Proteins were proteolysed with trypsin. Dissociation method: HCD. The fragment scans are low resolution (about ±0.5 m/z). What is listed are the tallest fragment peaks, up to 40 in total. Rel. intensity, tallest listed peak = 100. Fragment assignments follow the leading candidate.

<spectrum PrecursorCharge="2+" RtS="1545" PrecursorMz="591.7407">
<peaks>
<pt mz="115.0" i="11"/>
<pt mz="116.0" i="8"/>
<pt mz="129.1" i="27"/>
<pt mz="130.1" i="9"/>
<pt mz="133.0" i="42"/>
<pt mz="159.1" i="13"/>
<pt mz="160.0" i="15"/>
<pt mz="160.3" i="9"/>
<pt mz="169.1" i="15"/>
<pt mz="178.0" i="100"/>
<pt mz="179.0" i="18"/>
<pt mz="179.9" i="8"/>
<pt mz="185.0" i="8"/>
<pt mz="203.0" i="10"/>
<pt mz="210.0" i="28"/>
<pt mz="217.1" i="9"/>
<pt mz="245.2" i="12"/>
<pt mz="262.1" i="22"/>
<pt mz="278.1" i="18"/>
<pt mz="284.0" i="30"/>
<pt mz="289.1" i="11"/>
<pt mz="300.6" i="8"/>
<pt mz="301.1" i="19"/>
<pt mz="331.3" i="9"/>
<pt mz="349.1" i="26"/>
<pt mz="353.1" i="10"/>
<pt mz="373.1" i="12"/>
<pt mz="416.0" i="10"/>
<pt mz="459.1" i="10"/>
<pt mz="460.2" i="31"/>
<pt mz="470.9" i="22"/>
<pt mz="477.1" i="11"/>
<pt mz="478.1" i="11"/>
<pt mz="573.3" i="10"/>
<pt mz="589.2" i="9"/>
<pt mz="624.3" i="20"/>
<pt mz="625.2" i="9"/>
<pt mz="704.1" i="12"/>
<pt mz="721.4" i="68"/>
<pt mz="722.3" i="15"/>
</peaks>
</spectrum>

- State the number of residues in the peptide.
  It has 10 residues.

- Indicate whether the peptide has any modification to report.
  Yep: carbamidomethylation on C4.

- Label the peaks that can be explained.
  262.1 y2 | 349.1 y3 | 477.1 y4 | 624.3 y5 | 721.4 y6 | 129.1 y1-H2O | 460.2 y4-NH3 | 169.1 b2-H2O | 284.0 b3-H2O | 159.1 a2 | 625.2 y5 M+1 | 722.3 y6 M+1

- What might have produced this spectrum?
  EGDC[Carbamidomethyl]PFQSDK
Match probability: 0.99
Also possible: -

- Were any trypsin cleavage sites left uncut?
  None present.

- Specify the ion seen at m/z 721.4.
  Peak m/z 721.4 -> y6: the last 6 residues (PFQSDK), charge 1+.

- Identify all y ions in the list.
  y2, y3, y4, y5 and y6.